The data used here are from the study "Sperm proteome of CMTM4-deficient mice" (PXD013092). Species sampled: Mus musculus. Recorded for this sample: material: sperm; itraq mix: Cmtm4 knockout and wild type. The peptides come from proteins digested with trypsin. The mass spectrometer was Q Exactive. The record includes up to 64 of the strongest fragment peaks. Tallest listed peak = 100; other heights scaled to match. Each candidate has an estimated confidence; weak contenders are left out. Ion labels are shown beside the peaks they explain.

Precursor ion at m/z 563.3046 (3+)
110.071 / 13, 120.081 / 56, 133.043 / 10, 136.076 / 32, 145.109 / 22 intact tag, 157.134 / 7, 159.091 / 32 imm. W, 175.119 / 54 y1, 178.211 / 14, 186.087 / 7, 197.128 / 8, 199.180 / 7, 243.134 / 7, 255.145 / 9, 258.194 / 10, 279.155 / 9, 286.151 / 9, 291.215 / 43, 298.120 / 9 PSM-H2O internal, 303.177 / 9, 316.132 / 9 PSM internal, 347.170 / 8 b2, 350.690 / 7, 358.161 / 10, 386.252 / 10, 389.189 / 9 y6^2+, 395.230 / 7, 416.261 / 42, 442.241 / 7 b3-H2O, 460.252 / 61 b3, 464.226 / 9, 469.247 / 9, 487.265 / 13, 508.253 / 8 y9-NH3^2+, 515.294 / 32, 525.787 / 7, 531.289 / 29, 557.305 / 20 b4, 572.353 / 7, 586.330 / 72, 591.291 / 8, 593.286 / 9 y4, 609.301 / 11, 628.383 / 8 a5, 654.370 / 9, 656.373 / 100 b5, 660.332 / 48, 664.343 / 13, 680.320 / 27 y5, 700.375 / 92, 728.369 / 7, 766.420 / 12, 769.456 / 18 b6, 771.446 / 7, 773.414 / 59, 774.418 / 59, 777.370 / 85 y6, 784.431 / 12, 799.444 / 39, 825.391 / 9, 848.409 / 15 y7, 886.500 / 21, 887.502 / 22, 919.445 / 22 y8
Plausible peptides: {"(+144.10)-DSLPVIAAPSMWTR": 0.99}
Calculated monoisotopic mass: 1686.8885 Da; Error: +2.0 ppm; From protein: Golgi resident protein GCP60 (Acbd3, Q8BMP6); Position in protein: 361-374; Taxon: Mus musculus; Precursor neutral mass: 1686.892 Da; Order not shown by the fragments: D1-S2, M11-T13